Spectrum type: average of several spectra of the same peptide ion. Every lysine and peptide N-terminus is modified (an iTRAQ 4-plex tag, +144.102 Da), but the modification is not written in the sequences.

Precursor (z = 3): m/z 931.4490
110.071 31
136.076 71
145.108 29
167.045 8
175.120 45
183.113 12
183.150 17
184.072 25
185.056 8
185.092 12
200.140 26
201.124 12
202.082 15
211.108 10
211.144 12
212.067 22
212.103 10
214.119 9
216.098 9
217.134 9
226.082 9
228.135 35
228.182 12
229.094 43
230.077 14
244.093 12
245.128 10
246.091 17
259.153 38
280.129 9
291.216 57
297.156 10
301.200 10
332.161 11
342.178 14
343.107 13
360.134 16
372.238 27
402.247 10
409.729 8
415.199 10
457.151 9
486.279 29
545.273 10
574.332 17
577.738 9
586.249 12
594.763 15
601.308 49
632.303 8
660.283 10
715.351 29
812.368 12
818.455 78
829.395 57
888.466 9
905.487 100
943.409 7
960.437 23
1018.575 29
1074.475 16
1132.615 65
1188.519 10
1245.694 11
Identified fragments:
m/z 175.120: y1
m/z 574.332: y5
m/z 818.455: y7
m/z 409.729: y7²⁺
m/z 905.487: y8
m/z 1018.575: y9
m/z 1132.615: y10
m/z 1245.694: y11
m/z 259.153: b1
m/z 372.238: b2
m/z 486.279: b3
m/z 601.308: b4
m/z 715.351: b5
m/z 829.395: b6
m/z 960.437: b7
m/z 1074.475: b8
m/z 1188.519: b9
m/z 888.466: y8-NH3
m/z 812.368: b6-NH3
m/z 943.409: b7-NH3
m/z 183.113: IS-H2O internal
m/z 184.072: SN-H2O internal
m/z 185.092: SP internal
m/z 200.140: IN-CO internal
m/z 201.124: IS internal
m/z 202.082: SN internal
m/z 214.119: NV internal
m/z 217.134: PF-CO internal
m/z 228.135: IN internal
m/z 229.094: NN internal
m/z 230.077: ND internal
m/z 245.128: PF internal
m/z 246.091: NM internal
m/z 332.161: SPF internal
m/z 342.178: NNI internal
m/z 360.134: NNM internal
m/z 545.273: PFSNV internal
m/z 145.108: tag ion
Call: NINDNNMNNMNNINISPFSNVVR
Estimated confidence: 0.99
Modified residues: only the fixed ones
Molecular formula: C112[13C]3H186N37[15N]O39S2
Theoretical neutral mass: 2791.3252 Da
Matched intensity: 70%
Residues the ladder does not order: M10-N12, P17-F18, S19-V22

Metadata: Sample from Plasmodium falciparum. Fragmentation type: HCD.